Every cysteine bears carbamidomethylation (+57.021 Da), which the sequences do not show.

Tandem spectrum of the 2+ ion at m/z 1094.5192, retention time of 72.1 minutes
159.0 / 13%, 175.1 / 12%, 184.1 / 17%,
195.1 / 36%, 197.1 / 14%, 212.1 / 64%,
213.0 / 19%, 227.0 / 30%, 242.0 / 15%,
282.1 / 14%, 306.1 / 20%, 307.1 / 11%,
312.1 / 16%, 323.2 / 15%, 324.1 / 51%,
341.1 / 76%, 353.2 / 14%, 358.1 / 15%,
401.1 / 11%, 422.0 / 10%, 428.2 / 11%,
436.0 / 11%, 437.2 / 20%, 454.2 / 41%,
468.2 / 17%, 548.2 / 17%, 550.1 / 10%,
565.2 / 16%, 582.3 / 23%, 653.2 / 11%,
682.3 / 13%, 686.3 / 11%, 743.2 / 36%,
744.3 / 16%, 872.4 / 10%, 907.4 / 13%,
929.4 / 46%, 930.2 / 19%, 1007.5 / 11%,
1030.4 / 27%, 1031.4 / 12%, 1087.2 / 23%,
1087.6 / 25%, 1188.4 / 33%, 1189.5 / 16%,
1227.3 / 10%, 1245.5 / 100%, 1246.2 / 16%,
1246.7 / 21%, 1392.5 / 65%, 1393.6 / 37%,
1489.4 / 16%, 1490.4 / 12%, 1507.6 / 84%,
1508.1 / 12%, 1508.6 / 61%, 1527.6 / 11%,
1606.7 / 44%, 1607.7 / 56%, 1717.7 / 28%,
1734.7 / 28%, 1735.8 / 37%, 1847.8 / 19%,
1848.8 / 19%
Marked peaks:
* 175.1 = y1
* 686.3 = y6
* 743.2 = y7
* 872.4 = y8
* 929.4 = y9
* 1030.4 = y10
* 1087.6 = y11
* 1188.4 = y12
* 1245.5 = y13
* 1392.5 = y14
* 1507.6 = y15
* 1606.7 = y16
* 1734.7 = y17
* 1847.8 = y18
* 212.1 = b2
* 341.1 = b3
* 454.2 = b4
* 582.3 = b5
* 401.1 = y3-18
* 1717.7 = y17-17
* 323.2 = b3-18
* 324.1 = b3-17
* 436.0 = b4-18
* 437.2 = b4-17
* 565.2 = b5-17
* 184.1 = a2
* 744.3 = y7 isotope
* 930.2 = y9 isotope
* 1031.4 = y10 isotope
* 1189.5 = y12 isotope
* 1393.6 = y14 isotope
* 1735.8 = y17 isotope
* 1848.8 = y18 isotope
Leading candidate: NPELQVDFGTGTGEGGD[-18.0106]IPFR
Probability correct: 75%
Neutral mass: 2187.024 Da

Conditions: Digestion: trypsin. For these spectra the fragmentation method was HCD. MS2 resolution: low (0.5 m/z tolerance).